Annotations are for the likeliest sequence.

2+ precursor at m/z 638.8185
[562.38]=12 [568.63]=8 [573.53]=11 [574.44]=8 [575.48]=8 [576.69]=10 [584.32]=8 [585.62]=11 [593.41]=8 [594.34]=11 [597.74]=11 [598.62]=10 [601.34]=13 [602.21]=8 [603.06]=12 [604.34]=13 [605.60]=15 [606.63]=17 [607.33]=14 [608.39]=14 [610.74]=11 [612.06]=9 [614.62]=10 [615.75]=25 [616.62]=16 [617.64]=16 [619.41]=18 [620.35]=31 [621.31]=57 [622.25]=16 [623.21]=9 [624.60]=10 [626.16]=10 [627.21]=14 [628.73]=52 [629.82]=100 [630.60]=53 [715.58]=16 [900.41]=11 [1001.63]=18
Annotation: 573.53 [y(5)+]; 715.58 [y(7)+ +AA]; 900.41 [y(9)+ +NA]; 1001.63 [y(10)+ +T]; 562.38 [b(5)+]; 629.82 [precursor-H2O++]
Matches:
- [Carbamidomethyl]-M[Oxidation]ATNAAAQNAIK - outside chance, 35%
- none of these - favoured, 65%
Measured neutral mass: 1275.622 Da

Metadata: This sample is of Mus musculus origin. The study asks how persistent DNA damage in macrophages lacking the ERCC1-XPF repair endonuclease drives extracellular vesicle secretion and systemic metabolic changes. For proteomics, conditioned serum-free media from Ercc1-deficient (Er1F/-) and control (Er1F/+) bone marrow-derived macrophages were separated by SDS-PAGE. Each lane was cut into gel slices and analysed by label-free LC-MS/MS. The proteins underwent trypsin digestion. Source instrument: LTQ Orbitrap. Expect fragment mass errors of up to 0.5 m/z.